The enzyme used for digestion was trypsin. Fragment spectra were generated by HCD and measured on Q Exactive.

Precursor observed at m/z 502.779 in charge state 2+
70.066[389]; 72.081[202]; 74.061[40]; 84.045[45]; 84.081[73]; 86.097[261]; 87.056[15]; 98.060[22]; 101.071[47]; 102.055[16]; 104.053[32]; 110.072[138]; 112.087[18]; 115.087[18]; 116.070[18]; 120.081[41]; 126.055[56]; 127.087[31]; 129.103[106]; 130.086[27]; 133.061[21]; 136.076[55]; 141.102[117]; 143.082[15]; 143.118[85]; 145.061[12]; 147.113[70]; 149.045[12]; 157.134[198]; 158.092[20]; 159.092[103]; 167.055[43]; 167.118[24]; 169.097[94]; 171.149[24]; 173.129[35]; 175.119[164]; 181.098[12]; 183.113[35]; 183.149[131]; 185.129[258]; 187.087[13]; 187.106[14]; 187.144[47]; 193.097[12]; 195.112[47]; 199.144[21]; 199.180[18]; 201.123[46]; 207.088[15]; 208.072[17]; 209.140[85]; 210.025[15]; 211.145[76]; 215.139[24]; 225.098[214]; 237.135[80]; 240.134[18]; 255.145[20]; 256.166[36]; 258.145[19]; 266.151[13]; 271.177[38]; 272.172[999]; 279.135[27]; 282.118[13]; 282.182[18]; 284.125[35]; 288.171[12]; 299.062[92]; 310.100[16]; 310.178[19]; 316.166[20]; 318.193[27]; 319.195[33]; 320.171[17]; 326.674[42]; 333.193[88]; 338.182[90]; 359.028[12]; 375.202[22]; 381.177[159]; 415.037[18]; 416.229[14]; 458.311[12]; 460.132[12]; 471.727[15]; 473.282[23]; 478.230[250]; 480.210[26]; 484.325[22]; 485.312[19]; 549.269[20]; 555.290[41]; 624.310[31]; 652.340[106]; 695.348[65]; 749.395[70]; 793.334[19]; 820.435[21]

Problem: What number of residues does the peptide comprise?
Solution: Number of residues: 10.

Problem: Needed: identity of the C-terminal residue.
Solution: Arginine (R).

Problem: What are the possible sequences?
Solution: AIAPPPADPR
Assignment confidence: 0.99

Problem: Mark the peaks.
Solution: 175.119 y1, 272.172 y2, 555.290 y5, 652.340 y6, 326.674 y6++, 749.395 y7, 375.202 y7++, 820.435 y8, 185.129 b2, 256.166 b3, 158.092 y1-NH3, 255.145 y2-NH3, 167.118 b2-H2O, 157.134 a2, 141.102 AP-CO internal, 169.097 AP internal, 195.112 PP internal, 266.151 APP internal, 282.182 IAP internal, 284.125 PAD internal, 381.177 PPAD internal, 478.230 PPPAD internal, 70.066 imm P, 86.097 imm L/I, 112.087 imm R-NH3